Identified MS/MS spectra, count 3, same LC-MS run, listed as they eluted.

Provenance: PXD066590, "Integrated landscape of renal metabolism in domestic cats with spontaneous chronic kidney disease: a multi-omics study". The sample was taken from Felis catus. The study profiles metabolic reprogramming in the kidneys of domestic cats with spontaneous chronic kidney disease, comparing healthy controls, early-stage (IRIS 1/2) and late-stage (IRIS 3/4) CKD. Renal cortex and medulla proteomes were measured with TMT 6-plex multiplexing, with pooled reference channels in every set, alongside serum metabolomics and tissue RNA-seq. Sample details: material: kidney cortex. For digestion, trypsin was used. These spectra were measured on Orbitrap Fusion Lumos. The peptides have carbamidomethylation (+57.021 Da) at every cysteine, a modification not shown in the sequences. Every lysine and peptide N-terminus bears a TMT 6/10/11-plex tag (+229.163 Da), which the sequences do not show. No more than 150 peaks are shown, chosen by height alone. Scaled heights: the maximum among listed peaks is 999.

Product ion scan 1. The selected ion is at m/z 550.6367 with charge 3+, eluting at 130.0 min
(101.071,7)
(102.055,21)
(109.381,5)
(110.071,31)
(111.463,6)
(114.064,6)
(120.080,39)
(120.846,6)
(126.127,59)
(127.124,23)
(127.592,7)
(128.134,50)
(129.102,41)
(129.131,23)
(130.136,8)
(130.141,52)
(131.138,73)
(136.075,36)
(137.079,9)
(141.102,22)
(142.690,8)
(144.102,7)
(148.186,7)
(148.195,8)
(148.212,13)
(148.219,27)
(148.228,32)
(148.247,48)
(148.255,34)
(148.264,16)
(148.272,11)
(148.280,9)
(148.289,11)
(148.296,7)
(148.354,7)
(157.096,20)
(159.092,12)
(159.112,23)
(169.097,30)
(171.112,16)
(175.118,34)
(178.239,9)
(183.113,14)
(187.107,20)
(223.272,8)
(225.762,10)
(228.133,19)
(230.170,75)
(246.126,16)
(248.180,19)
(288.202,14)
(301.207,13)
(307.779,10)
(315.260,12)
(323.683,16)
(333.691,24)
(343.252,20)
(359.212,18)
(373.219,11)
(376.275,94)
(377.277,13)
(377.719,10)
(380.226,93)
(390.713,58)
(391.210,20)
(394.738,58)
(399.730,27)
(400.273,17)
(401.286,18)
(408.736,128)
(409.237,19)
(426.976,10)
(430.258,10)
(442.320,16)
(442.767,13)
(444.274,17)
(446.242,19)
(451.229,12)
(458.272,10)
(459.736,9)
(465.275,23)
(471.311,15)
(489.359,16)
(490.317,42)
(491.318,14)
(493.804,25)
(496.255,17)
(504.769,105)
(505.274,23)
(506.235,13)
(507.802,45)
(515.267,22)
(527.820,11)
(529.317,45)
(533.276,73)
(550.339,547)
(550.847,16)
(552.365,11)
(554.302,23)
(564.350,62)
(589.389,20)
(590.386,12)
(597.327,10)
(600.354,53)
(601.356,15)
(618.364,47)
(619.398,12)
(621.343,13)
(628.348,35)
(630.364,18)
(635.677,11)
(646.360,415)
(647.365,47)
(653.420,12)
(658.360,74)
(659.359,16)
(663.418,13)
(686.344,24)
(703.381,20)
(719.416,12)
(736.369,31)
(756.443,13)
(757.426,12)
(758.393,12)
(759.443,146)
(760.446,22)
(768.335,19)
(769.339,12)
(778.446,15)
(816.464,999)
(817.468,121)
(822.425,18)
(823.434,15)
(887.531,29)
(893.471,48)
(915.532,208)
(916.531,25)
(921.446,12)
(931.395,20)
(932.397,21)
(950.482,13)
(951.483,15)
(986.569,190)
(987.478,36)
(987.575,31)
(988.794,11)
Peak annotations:
Imm-E: 102.06
tag reporter: 126.13
tag reporter: 127.12
tag reporter: 128.13
tag reporter: 129.13
tag reporter: 130.14
tag reporter: 130.14
tag reporter: 131.14
Imm-Y: 136.08
Imm-Y iso1: 137.08
y(1): 175.12
tag ion: 230.17
y(2): 288.20
a(1): 315.26
b(1): 343.25
b(2): 400.27
y(3): 401.29
b(3): 529.32
y(4): 564.35
a(4): 630.36
b(4): 658.36
b(4) iso1: 659.36
y(5): 663.42
b(5): 757.43
y(6): 778.45
y(7): 893.47
b(7): 987.48
Candidates, best first: {"LGEEVDDVYLIR": "90%"}
Error: +0.5 ppm; Bond coverage: 11 of 11; Precursor neutral mass: 1648.888 Da

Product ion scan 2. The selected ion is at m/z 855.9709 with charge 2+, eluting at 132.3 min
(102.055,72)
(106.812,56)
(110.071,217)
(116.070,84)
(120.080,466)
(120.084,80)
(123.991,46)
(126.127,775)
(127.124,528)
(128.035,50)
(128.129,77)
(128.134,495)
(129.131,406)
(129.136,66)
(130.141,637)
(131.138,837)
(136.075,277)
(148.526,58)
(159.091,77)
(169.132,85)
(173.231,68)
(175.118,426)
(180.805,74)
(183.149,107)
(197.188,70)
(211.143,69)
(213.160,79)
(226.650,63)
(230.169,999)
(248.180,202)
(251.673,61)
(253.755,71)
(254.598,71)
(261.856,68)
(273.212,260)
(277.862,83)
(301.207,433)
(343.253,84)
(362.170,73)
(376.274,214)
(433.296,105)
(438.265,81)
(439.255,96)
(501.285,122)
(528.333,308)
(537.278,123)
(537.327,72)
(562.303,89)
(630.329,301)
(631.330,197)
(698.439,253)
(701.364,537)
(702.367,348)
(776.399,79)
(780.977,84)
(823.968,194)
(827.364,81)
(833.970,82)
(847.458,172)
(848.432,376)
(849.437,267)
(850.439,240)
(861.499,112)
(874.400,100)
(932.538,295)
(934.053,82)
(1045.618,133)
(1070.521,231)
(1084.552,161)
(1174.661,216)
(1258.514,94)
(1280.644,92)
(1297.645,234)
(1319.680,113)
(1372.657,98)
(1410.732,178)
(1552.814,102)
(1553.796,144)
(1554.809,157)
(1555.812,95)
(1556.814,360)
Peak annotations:
Imm-E: 102.06
tag reporter: 126.13
tag reporter: 127.12
tag reporter: 128.13
tag reporter: 128.13
tag reporter: 129.13
tag reporter: 129.14
tag reporter: 130.14
tag reporter: 131.14
Imm-Y: 136.08
y(1): 175.12
tag ion: 230.17
a(1): 273.21
b(1): 301.21
b(3): 528.33
y(4): 537.28
b(5): 698.44
precursor-NH3^2+: 847.46
b(6): 861.50
b(7): 932.54
b(8): 1045.62
y(9): 1070.52
b(9): 1174.66
y(11): 1297.65
y(12): 1410.73
Candidates, best first: {"ALNLGYALEYAQR": "99%"}
Error: -1.8 ppm; Bond coverage: 10 of 12; Precursor neutral mass: 1709.927 Da

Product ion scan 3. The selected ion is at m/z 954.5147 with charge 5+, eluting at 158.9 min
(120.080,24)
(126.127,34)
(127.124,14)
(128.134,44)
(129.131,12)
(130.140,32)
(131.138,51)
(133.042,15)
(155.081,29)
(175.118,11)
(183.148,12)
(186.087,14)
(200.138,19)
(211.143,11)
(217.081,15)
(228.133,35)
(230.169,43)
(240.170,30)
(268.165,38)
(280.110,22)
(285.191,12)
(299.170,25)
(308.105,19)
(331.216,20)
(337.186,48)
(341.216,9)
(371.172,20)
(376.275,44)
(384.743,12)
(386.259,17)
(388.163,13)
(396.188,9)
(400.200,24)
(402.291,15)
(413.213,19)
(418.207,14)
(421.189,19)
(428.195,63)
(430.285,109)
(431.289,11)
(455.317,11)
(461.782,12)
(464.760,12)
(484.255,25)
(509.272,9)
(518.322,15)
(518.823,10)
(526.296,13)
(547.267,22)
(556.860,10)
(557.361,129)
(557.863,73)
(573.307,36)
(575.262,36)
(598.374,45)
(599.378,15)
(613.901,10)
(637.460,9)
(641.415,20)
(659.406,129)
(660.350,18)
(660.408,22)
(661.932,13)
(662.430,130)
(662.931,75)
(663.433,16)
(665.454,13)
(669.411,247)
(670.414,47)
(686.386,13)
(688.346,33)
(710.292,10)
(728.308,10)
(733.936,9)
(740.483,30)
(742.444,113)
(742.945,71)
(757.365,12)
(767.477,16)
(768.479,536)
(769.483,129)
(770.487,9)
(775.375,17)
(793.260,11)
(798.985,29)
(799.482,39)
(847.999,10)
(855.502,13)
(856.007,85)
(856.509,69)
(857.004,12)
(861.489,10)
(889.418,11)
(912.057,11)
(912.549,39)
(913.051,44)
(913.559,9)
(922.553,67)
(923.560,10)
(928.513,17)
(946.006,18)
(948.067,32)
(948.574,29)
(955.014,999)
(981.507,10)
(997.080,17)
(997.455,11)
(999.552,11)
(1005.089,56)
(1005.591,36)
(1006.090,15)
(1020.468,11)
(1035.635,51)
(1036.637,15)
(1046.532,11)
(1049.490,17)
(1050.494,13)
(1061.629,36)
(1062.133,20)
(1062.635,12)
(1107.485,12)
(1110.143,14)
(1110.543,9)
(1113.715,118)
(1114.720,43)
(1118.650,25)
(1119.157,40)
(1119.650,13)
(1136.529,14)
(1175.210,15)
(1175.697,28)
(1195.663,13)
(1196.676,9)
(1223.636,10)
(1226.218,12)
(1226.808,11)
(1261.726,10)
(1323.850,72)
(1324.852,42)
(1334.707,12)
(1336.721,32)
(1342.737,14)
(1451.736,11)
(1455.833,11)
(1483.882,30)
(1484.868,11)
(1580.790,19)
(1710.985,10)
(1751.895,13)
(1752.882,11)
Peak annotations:
Imm-F: 120.08
tag reporter: 126.13
tag reporter: 127.12
tag reporter: 128.13
tag reporter: 129.13
tag reporter: 130.14
tag reporter: 131.14
Imm-C(cam): 133.04
internal PG: 155.08
internal PL-CO: 183.15
internal NA: 186.09
internal LN-CO: 200.14
internal PL: 211.14
internal SE: 217.08
internal LN: 228.13
tag ion: 230.17
internal VPA: 268.17
internal CF-CO: 280.11
internal LNA: 299.17
internal CF: 308.11
b(1): 331.22
internal LNL: 341.22
internal LCP: 371.17
y(1): 376.28
internal NLC: 388.16
a(2): 402.29
internal NLNA: 413.21
internal ICF: 421.19
internal PGIC: 428.20
b(2): 430.29
b(2) iso1: 431.29
internal PK: 455.32
internal LCPL: 484.26
y(5)^2+: 557.36
y(5)^2+ iso1: 557.86
internal PGICF: 575.26
b(4): 598.37
b(4) iso1: 599.38
y(6)^2+: 613.90
a(5): 641.42
y(3): 659.41
y(3) iso1: 660.41
y(7)^2+: 662.43
y(7)^2+ iso1: 662.93
y(7)^2+ iso2: 663.43
internal PLPK: 665.45
b(5): 669.41
b(5) iso1: 670.41
internal PGICFL: 688.35
y(8)-NH3^2+: 733.94
a(6): 740.48
y(8)^2+: 742.44
y(8)^2+ iso1: 742.95
b(6): 768.48
b(6) iso1: 769.48
b(6) iso2: 770.49
y(9)^2+: 798.99
y(9)^2+ iso1: 799.48
y(10)^2+: 856.01
y(10)^2+ iso1: 856.51
y(10)^2+ iso2: 857.00
y(11)^2+: 912.55
y(11)^2+ iso1: 913.05
y(11)^2+ iso2: 913.56
b(8): 922.55
b(8) iso1: 923.56
y(12)^2+: 948.07
y(12)^2+ iso1: 948.57
y(13)^2+: 1005.09
y(13)^2+ iso1: 1005.59
y(13)^2+ iso2: 1006.09
b(9): 1035.64
b(9) iso1: 1036.64
y(14)^2+: 1061.63
y(14)^2+ iso1: 1062.13
y(14)^2+ iso2: 1062.64
y(15)-NH3^2+: 1110.14
y(5): 1113.72
y(5) iso1: 1114.72
y(15)^2+: 1118.65
y(15)^2+ iso1: 1119.16
y(15)^2+ iso2: 1119.65
b(10): 1195.66
b(10) iso1: 1196.68
y(6): 1226.81
y(7): 1323.85
y(7) iso1: 1324.85
b(11): 1342.74
y(8): 1483.88
Candidates, best first: {"TVPAAVPGICFLSGGMSEEDATLNLNAINLCPLPKPWK": "99%"}
Error: -0.8 ppm; Bond coverage: 22 of 37; Precursor neutral mass: 4767.537 Da
Another precursor seems to contribute: VEDIIEAINTFPYR (2+), giving y(1) 175.12, b(3) 573.31, b(4) 686.39, b(6) 928.51, y(8) 981.51, b(7) 999.55, y(10) 1223.64, y(11) 1336.72, y(13) 1580.79